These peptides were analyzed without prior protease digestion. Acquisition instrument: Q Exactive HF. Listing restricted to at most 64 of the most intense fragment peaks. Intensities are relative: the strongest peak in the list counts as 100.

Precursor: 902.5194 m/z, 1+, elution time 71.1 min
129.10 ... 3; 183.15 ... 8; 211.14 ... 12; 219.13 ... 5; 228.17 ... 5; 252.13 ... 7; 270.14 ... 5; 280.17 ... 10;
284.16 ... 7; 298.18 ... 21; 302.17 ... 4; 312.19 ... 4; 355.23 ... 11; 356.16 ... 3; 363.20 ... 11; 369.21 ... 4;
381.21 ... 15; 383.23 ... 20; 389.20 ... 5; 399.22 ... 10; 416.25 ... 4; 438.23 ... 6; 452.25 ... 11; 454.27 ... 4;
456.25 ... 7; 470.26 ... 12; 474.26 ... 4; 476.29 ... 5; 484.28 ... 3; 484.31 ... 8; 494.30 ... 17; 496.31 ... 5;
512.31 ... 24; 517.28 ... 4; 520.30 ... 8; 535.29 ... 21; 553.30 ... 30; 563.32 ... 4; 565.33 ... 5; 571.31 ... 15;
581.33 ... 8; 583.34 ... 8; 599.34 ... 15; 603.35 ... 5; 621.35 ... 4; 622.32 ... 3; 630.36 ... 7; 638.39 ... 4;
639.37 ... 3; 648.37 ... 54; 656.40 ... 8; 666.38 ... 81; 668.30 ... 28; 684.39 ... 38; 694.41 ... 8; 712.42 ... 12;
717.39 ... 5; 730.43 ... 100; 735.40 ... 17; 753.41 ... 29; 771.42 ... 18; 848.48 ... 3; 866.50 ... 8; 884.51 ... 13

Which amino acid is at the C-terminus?
L/I (leucine or isoleucine).

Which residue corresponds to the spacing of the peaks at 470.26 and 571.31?
The match is threonine (T): gap 101.05, residue mass 101.05.

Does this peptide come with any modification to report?
The answer is no.

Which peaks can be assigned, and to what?
  219.13 y2
  520.30 y5
  730.43 y7
  270.14 b3
  383.23 b4
  470.26 b5
  571.31 b6
  684.39 b7
  771.42 b8
  712.42 y7-H2O
  452.25 b5-H2O
  553.30 b6-H2O
  666.38 b7-H2O
  753.41 b8-H2O
  355.23 a4
  656.40 a7
  884.51 parent-H2O
  183.15 internal PL-CO
  211.14 internal PL
  280.17 internal PLS-H2O
  284.16 internal LST-H2O
  298.18 internal PLS
  302.17 internal LST
  312.19 internal TPL
  389.20 internal STLS
  399.22 internal TPLS
  512.31 internal PLSTL
  599.34 internal PLSTLS

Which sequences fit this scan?
ATPLSTLSL (prob. 0.99)

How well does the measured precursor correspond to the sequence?
Calculated m/z: 902.5193; error: +0.1 ppm.

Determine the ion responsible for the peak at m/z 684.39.
m/z: 684.39 | Ion: b7 | Description: the first 7 residues (ATPLSTL), charge 1+